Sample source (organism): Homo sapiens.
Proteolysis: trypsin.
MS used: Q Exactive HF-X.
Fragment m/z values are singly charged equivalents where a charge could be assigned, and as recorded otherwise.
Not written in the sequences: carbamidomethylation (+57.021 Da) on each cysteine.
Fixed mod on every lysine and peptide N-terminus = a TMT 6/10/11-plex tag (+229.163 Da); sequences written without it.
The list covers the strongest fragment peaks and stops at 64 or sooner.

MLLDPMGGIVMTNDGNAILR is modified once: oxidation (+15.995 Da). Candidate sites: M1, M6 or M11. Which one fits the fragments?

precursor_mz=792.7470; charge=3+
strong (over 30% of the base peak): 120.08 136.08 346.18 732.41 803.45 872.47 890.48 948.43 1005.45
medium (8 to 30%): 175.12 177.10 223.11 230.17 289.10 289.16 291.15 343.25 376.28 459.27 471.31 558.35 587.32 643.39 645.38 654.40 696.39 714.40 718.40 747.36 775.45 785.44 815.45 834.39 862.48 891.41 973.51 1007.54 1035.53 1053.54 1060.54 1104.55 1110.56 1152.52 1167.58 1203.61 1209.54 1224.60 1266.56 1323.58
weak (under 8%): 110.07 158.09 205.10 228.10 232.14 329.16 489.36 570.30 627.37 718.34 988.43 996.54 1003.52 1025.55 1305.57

A fit to b4 at 718.40 and b5 at 815.45 is obtained with M1 and not with M6. ion(s): b4 at 718.40, b5 at 815.45 and b8 at 1060.54 | fits: M1 | does not fit: M11. Result: site M1, M[Oxidation]LLDPMGGIVMTNDGNAILR.

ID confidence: 0.99
Ions assigned:
- y8, 872.47
- intact tag, 230.17
- b8, 1060.54
- b4, 718.40
- y1, 175.12
- b4-CH4SO, 654.40
- y6, 643.39
- b5, 815.45
- y10, 1104.55
- y9, 973.51
- y11, 1203.61
- b8-CH4SO, 996.54
- y1-NH3, 158.09
- b7, 1003.52